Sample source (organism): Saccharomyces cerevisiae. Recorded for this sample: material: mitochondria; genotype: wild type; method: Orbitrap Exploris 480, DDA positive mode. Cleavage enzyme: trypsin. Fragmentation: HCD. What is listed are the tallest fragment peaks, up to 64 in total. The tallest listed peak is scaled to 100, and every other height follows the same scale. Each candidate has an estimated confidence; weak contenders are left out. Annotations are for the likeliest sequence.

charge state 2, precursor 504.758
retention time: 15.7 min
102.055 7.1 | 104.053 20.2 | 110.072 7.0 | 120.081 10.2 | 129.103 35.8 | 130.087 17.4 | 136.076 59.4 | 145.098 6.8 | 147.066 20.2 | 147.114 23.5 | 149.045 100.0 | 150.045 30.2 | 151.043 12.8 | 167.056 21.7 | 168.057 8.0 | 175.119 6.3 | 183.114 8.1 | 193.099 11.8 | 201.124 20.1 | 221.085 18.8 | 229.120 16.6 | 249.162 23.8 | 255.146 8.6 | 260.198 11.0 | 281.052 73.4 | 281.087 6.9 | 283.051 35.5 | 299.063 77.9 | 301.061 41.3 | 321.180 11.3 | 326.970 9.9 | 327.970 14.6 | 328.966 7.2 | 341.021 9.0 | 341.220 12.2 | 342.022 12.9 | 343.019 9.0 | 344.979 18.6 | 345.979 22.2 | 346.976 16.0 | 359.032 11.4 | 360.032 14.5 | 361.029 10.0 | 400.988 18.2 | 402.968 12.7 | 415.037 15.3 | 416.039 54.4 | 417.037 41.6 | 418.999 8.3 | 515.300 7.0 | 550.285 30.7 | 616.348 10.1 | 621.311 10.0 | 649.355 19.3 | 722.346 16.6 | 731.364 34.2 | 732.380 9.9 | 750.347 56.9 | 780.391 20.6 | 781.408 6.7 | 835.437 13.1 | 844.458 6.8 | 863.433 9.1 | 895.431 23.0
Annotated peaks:
  129.103 y1-H2O
  550.285 y5
  147.114 y1
  895.431 y8
  780.391 y7
  104.053 Imm-M
  201.124 a2
  649.355 y6
  130.087 y1-NH3
  229.120 b2
  321.180 y3
Possible peptides:
#1 LDMVTQSSK 99%
Modified residues: none; Chemical formula: C41H73N11O16S; Theoretical neutral mass: 1007.4957 Da; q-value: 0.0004; Species: Saccharomyces cerevisiae